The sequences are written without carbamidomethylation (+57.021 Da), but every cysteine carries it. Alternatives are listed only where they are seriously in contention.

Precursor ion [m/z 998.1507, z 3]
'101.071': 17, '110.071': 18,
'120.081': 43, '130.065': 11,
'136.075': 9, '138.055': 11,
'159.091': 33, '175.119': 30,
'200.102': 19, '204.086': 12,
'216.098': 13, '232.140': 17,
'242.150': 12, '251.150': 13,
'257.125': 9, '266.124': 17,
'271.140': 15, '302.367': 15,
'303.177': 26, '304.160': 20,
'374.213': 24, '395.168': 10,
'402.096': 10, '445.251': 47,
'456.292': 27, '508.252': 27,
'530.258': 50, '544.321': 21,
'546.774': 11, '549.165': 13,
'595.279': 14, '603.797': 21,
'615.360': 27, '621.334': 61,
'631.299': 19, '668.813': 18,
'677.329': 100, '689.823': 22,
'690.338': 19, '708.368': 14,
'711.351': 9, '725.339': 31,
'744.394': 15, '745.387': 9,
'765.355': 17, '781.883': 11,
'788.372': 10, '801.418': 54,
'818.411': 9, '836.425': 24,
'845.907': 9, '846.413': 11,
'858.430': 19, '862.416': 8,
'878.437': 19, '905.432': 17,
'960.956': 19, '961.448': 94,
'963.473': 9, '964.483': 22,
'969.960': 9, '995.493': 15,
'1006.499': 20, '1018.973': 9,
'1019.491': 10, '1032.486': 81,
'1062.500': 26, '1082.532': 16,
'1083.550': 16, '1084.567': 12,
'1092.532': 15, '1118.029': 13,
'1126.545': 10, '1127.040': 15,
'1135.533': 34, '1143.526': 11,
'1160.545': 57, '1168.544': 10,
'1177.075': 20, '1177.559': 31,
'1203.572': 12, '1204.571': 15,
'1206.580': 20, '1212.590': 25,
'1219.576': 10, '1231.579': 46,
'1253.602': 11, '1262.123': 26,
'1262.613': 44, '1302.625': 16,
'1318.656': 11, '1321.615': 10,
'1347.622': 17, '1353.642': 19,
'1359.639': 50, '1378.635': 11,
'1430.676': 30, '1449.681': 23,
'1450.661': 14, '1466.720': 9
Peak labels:
- 101.071: Q immonium
- 110.071: H immonium
- 159.091: W immonium
- 175.119: y1
- 200.102: internal AQ
- 232.140: y2
- 242.150: internal LGA
- 251.150: b2
- 257.125: internal QGA
- 271.140: internal AAQ
- 303.177: y3
- 374.213: y4
- 445.251: y5
- 544.321: y6
- 615.360: y7
- 689.823: b13++
- 725.339: b14++
- 744.394: y8
- 745.387: y8 13C
- 765.355: b7
- 781.883: b15++
- 801.418: y9
- 836.425: y19++
- 845.907: b17++
- 846.413: b17++ 13C
- 878.437: b8
- 961.448: y10
- 1006.499: b10
- 1032.486: y11
- 1135.533: b11
- 1143.526: y12-NH3
- 1160.545: y12
- 1231.579: y13
- 1302.625: y14
- 1321.615: b12
- 1359.639: y15
- 1378.635: b13
- 1430.676: y16
- 1449.681: b14
- 1450.661: b14 13C
Peptide matches: {"LHQGAEELGAEWGALAGAAQACGEAVAAAGR": 0.99}
Mass error: +1.5 ppm
Intensity explained: 48%
Cleavages seen: 24 of 30
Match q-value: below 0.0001
Observed mass: 2991.430 Da
Residues whose order the peaks leave open: L1-H2, Q3-E7, G9-A10
Apparently also in the isolation window: HQELLSQQQNFIVATQSVQSFLDQHSHNLTPEER [z=4] - b2 266.124, y2 304.160, b3 395.168, b4 508.252, y4 530.258, b5 621.334, y5 631.299, b6 708.368, y7 858.430, b8 964.483, y8 995.493, y9 1082.532, b9 1092.532, b10 1206.580, y10 1219.576, y11 1347.622, b11 1353.642, b12 1466.720

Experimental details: Organisms in this study: Mus musculus and Rattus norvegicus. Sample conditions: material: brain membrane fraction; treatment: none (input membranes); method: Q Exactive HF-X, HCD top25. The digestion used trypsin. Fragmented using HCD.